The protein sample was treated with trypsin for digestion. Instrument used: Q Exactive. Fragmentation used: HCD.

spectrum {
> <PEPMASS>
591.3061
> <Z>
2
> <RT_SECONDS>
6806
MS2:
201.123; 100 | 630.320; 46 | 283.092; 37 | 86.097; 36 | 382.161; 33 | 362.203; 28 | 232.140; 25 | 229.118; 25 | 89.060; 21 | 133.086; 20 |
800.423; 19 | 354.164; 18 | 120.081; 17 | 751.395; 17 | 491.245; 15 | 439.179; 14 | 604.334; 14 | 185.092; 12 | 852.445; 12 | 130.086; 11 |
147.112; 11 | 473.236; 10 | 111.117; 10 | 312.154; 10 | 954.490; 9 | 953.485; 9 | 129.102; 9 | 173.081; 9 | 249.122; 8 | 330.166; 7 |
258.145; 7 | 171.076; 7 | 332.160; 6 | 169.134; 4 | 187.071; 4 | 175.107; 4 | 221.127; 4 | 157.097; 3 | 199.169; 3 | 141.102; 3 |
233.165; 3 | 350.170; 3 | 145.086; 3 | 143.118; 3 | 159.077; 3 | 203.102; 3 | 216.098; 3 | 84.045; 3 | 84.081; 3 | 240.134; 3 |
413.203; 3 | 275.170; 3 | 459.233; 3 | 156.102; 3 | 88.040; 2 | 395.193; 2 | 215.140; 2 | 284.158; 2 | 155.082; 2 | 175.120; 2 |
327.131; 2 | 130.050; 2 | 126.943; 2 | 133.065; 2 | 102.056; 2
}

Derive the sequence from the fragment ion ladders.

The precursor has m/z 591.3061 and charge 2+, which gives a neutral mass of 1180.598 Da.

y ladder as read from the C-terminus, with water plus a proton (19.018) as the base:
y1 147.112: +128.094 = K
y2 275.170: +128.058 = Q
y3 362.203: +87.033 = S
y4 491.245: +129.042 = E
y5 604.334: +113.089 = L/I
y6 751.395: +147.061 = F
y7 852.445: +101.050 = T
y8 953.485: +101.040 = T
End of the y ladder to MH+: 228.12 = perhaps D + L/I, or E + V (order unknown)

Here is the b series, read from the N-terminus and starting from a proton (1.007):
b2 229.118: +228.111 = perhaps D + L/I, or E + V, or M + P (order unknown)
b3 330.166: +101.048 = T

These singly charged ions give only part of the sequence: <gap 228.111>TTFLESQK. L = Leu or Ile.

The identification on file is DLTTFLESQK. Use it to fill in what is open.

The gap of 228.111 is DL, calculated 228.111.
Peptide mass: 1180.598 Da (calculated).

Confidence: near certain, 99%
Peak labels: 84.045 = immonium E-H2O, 84.081 = immonium K-NH3, 86.097 = immonium L/I, 88.040 = a1+, 102.056 = immonium E, 120.081 = immonium F, 129.102 = y1-H2O+, 130.086 = y1-NH3+, 147.112 = y1+, 175.107 = int. TT-CO, 185.092 = int. TT-H2O, 201.123 = a2+, 203.102 = int. TT, 215.140 = int. LT, 216.098 = int. SQ, 221.127 = int. TF-CO, 229.118 = b2+, 249.122 = int. TF, 258.145 = y2-NH3+, 275.170 = y2+, 312.154 = b3-H2O+, 330.166 = b3+, 332.160 = int. TTF-H2O, 350.170 = int. TTF, 362.203 = y3+, 413.203 = b4-H2O+, 473.236 = y4-H2O+, 491.245 = y4+, 604.334 = y5+, 751.395 = y6+, 852.445 = y7+, 953.485 = y8+, 954.490 = y8+ 13C